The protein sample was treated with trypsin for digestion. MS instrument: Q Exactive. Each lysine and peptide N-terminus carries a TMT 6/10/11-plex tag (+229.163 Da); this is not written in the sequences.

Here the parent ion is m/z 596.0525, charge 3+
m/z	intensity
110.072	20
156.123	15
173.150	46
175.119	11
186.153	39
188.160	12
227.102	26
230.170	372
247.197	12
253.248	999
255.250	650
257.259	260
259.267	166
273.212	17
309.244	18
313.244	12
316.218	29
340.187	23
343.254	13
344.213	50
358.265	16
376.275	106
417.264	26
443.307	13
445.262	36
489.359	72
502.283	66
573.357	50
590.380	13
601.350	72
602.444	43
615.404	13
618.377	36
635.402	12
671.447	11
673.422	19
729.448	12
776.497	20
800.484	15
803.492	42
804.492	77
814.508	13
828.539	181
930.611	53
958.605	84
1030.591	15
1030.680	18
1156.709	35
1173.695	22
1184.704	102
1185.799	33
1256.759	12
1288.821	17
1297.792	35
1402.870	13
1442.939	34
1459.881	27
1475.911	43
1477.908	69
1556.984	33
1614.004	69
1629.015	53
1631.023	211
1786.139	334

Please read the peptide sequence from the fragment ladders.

Precursor m/z = 596.0525, charge = 3+, neutral mass = 1785.136 Da.

y ladder as read from the C-terminus, with water plus a proton (19.018) as the base:
y1 376.275: +357.257 = K(+229.16)
y2 489.359: +113.084 = L/I
y3 602.444: +113.085 = L/I
y5 828.539: +226.095 = a gap, perhaps E + P
y6 1185.799: +357.260 = K(+229.16)
y? 1442.939: +257.140 = a gap, perhaps R + T
Delta (MH+ - last y): 343.20 = N with the terminal +229.16

b ladder, starting at 1.007 for a proton, read from the N-terminus:
b1 344.213: +343.206 = N with the terminal +229.16
b2 445.262: +101.049 = T
b3 502.283: +57.021 = G
b4 601.350: +99.067 = V
b5 958.605: +357.255 = K(+229.16)
b7 1184.704: +226.099 = a gap, perhaps E + P
b8 1297.792: +113.088 = L/I
Whole peptide (MH+, less water) minus the last b ion: 470.34 = a gap, perhaps K(+229.16) + L/I

Result: NTGVK[226.099 Da]LLK, incomplete where a mass is shown. I and L are not distinguished.

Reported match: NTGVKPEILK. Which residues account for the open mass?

- PE: calculated 226.095, observed 226.099
Whole peptide: calculated 1785.133 Da, measured 1785.136.

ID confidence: 99%
Assignments:
* 230.170 = intact tag
* 316.218 = a1
* 344.213 = b1
* 358.265 = y1-H2O
* 376.275 = y1
* 417.264 = a2
* 445.262 = b2
* 489.359 = y2
* 502.283 = b3
* 573.357 = a4
* 590.380 = precursor-NH3+++
* 601.350 = b4
* 602.444 = y3
* 671.447 = y8++
* 828.539 = y5
* 930.611 = a5
* 958.605 = b5
* 1156.709 = a7
* 1184.704 = b7
* 1185.799 = y6
* 1297.792 = b8
* 1442.939 = y9
* 1786.139 = precursor